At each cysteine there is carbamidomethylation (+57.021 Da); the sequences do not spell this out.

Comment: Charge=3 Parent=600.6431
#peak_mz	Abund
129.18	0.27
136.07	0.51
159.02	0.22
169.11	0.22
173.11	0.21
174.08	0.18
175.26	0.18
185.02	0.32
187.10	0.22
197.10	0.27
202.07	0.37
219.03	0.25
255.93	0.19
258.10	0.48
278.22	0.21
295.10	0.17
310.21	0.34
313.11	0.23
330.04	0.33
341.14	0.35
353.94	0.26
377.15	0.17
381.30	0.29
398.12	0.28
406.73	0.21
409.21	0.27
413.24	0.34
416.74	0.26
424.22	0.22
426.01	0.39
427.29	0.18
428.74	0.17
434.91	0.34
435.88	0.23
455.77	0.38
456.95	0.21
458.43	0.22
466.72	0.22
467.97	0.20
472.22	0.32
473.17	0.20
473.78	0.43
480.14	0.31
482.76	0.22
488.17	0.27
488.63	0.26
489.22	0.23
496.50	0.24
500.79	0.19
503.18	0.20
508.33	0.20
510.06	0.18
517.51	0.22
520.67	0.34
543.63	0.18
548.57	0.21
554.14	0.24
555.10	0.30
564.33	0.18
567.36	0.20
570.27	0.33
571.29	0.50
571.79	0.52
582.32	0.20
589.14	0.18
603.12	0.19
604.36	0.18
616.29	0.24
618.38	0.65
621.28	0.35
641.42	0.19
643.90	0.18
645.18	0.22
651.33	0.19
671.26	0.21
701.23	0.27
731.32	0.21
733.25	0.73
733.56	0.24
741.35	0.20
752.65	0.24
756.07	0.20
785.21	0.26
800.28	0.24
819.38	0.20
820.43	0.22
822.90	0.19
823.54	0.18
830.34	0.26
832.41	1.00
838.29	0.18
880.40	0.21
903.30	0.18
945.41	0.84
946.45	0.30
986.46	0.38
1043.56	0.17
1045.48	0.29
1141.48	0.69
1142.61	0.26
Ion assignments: 618.38 is y_6, 733.25 is y_7, 832.41 is y_8, 416.74 is y_8++, 945.41 is y_9, 1141.48 is y_11, 571.29 is y_11++, 621.28 is y_12++, 671.26 is y_13++, 202.07 is b_2, 330.04 is b_3, 741.35 is b_14++, 946.45 is y_9 isotope, 1142.61 is y_11 isotope
Best candidate: SNQETVPVIVDGNKGDK
Estimated probability: 99%
Molecular formula: C75H126N22O29; Monoisotopic mass: 1798.9061 Da; Explained intensity: 24%; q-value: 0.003; Stretches of unproven order: S1-N2, P7-V8, G12-K14, G15-K17

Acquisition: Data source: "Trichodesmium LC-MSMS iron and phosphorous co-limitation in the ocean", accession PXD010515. The sample material stems from Trichodesmium erythraeum IMS101. Digestion protease: trypsin. The spectra were recorded on Orbitrap Fusion. MS2 resolution: low (0.5 m/z tolerance).